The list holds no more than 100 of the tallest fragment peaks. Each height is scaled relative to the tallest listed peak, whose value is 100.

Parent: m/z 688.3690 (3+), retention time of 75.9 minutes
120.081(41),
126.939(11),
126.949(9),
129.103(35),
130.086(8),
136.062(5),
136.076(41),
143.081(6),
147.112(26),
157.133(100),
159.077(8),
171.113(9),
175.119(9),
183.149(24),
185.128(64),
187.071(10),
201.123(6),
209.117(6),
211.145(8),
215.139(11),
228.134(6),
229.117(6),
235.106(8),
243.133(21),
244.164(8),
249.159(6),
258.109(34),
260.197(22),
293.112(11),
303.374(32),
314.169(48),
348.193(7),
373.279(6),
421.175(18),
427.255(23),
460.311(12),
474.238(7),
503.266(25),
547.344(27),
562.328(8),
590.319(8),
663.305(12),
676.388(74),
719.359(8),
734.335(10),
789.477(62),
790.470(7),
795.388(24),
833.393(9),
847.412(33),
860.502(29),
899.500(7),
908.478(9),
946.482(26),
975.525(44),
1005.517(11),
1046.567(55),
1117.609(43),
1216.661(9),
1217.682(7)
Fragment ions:
147.112	y1 +K
260.197	y2 +L
373.279	y3 +L
460.311	y4 +S
547.344	y5 +S
676.388	y6 +E
789.477	y7 +I
860.502	y8 +A
975.525	y9 +D
1046.567	y10 +A
1117.609	y11 +A
1216.661	y12 +V
185.128	b2 +AI
314.169	b3 +E
427.255	b4 +I
590.319	b5 +Y
719.359	b6 +E
847.412	b7 +Q
946.482	b8 +V
129.103	y1-H2O
130.086	y1-NH3
157.133	a2
143.081	AA internal
159.077	AD-CO internal
171.113	VA internal
187.071	AD internal
201.123	SL internal
215.139	IE-CO internal
228.134	QV internal
243.133	IE internal
258.109	EQ internal
293.112	YE internal
136.076	Y immonium
ID: AIEIYEQVAADAIESSLLK (almost certain, 99%)
Elemental formula: C92H151N21O32 | Theoretical neutral mass: 2062.0834 Da | Share of listed intensity explained: 74% | Cleavages seen: 17 of 18 | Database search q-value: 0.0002 | Observed mass: 2062.085 Da | Residues whose order the peaks leave open: A1-I2

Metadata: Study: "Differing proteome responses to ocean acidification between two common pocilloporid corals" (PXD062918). The specimen is from Stylophora pistillata. Conditions of this sample: material: whole body tissue; treatment: seawater pCO2 ~940 ppm; time: 62 days; medium: seawater at 28 C; method: Q Exactive HF, label-free. The protease here was trypsin. Ion dissociation was performed by HCD.